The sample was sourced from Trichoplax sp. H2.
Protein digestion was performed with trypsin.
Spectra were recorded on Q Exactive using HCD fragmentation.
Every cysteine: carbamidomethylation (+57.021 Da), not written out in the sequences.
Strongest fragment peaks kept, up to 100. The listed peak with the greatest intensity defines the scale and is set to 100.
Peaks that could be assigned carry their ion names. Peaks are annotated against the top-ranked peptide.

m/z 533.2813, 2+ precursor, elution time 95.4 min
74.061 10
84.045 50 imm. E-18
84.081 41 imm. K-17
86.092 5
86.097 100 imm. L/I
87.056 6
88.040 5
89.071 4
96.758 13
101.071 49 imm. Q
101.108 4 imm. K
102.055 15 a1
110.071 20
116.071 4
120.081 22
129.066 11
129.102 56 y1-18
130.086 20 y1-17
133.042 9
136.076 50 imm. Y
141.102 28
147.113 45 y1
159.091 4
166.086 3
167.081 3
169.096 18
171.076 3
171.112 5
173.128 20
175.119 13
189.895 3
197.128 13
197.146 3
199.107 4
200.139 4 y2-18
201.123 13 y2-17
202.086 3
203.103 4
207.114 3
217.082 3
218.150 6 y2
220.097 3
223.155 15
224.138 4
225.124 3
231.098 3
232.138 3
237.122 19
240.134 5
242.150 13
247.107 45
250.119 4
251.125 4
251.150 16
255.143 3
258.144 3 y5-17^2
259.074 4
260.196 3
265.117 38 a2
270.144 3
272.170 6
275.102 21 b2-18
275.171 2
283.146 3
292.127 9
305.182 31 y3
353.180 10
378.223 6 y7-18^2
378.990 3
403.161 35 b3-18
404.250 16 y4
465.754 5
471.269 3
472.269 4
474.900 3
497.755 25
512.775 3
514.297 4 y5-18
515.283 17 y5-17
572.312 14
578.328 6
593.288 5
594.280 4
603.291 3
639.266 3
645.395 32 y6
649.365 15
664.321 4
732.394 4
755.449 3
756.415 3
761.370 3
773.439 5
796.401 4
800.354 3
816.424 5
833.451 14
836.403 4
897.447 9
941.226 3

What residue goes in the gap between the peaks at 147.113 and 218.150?
A difference of 71.037 is observed; it matches alanine (A), residue mass 71.037.

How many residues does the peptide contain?
Its length is 9 residues.

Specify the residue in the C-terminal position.
The residue is lysine (K).

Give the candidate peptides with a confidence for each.
EYQIQVSAK
How sure: 99%
Close rivals: none in contention
Probable second peptide in the scan: RCLYACSLTAQPR/3 at m/z 532.60, with y1 175.119, y2 272.170, y4 471.269, y5 572.312, b4 593.288, b5 664.321